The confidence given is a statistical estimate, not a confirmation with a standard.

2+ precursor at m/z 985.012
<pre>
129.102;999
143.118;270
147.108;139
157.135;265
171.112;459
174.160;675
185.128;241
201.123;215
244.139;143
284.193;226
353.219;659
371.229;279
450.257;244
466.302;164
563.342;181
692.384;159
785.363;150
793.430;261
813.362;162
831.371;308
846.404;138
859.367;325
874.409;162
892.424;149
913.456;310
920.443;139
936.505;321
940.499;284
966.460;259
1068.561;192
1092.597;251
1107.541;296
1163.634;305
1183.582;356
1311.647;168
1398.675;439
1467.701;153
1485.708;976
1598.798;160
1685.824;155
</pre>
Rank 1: AVISISSQDQFTELTTTK
Conf.: firm, 99%
Next best: -
Modified residues: none; Bonds covered: 13 of 17; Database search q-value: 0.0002; Precursor neutral mass: 1968.009 Da
Peak assignments:
<pre>
129.102;999 y(1)-H2O
143.118;270 a(2)
147.108;139 ?
157.135;265 ?
171.112;459 b(2)
174.160;675 ?
185.128;241 ?
201.123;215 internal IS
244.139;143 ?
284.193;226 b(3)
353.219;659 b(4)-H2O
371.229;279 b(4)
450.257;244 y(4)
466.302;164 b(5)-H2O
563.342;181 y(5)
692.384;159 y(6)
785.363;150 ?
793.430;261 y(7)
813.362;162 ?
831.371;308 ?
846.404;138 ?
859.367;325 ?
874.409;162 ?
892.424;149 ?
913.456;310 ?
920.443;139 ?
936.505;321 ?
940.499;284 y(8)
966.460;259 ?
1068.561;192 y(9)
1092.597;251 ?
1107.541;296 ?
1163.634;305 ?
1183.582;356 y(10)
1311.647;168 y(11)
1398.675;439 y(12)
1467.701;153 y(13)-H2O
1485.708;976 y(13)
1598.798;160 y(14)
1685.824;155 y(15)
</pre>

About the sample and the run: Digest: trypsin.